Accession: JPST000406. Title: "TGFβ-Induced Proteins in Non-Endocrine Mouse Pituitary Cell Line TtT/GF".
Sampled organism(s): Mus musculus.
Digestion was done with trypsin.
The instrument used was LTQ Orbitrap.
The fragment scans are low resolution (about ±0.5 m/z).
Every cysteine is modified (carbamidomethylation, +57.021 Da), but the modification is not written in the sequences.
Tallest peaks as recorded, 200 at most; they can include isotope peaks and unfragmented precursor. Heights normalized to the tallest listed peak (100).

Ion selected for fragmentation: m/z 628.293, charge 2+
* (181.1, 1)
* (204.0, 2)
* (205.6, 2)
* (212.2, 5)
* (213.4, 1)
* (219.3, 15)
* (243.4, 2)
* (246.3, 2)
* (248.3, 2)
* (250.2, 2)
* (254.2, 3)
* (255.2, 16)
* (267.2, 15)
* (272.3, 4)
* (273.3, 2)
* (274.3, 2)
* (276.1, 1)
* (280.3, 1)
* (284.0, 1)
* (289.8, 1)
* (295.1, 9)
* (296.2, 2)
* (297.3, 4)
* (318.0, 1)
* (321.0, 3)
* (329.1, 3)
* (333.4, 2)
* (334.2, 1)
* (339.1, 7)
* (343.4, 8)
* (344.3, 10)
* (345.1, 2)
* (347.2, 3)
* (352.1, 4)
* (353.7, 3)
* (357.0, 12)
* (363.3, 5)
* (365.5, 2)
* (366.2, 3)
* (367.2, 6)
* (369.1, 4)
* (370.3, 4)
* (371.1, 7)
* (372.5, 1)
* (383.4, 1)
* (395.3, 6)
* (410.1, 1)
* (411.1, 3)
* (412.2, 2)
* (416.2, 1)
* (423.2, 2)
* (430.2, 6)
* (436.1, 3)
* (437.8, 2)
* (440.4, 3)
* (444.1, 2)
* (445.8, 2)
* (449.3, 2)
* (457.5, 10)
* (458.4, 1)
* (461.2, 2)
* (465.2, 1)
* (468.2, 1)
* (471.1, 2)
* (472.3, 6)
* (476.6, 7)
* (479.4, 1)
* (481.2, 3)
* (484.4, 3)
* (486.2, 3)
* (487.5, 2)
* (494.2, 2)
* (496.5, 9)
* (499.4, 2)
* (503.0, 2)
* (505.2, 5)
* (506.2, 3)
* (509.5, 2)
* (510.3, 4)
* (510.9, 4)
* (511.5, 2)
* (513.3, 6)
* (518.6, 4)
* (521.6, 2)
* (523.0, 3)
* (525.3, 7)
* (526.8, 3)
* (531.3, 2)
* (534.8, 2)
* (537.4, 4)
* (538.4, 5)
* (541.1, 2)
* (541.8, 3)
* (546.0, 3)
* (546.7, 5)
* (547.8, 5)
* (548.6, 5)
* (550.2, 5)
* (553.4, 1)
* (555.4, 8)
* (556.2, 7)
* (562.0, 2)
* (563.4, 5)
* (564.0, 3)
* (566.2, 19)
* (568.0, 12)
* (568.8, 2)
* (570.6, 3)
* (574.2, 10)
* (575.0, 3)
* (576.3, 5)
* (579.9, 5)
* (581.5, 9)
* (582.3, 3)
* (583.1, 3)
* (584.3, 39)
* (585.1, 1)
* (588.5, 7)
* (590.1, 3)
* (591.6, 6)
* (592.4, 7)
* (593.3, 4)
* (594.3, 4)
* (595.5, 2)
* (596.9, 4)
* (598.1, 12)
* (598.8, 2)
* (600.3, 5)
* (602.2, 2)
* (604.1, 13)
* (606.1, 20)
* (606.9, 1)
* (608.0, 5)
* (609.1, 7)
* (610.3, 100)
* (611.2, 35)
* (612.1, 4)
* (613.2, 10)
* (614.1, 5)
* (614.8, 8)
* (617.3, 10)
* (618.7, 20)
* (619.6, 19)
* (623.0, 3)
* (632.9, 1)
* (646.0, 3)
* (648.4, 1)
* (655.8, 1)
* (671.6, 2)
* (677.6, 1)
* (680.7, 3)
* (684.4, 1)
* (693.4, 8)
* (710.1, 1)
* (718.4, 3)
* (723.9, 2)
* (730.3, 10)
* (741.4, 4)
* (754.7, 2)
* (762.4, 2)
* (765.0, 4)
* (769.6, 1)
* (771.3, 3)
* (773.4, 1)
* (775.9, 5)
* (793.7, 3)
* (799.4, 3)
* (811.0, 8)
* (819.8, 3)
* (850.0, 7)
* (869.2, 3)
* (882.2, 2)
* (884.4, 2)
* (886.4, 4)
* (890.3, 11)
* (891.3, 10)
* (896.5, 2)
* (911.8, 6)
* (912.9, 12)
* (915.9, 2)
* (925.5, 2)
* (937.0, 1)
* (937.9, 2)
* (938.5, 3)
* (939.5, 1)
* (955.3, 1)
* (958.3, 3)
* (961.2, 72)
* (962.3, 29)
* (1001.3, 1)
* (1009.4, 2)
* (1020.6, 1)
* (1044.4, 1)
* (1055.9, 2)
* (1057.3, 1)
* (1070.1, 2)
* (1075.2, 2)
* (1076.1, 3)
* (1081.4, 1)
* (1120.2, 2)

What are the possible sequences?
YMACCLLYR(+6) [0.99]

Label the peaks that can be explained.
961.2 (y7), 962.3 (y7 13C), 267.2 (a2), 890.3 (y6), 344.3 (y2), 730.3 (y5), 295.1 (b2)

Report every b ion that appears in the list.
b2.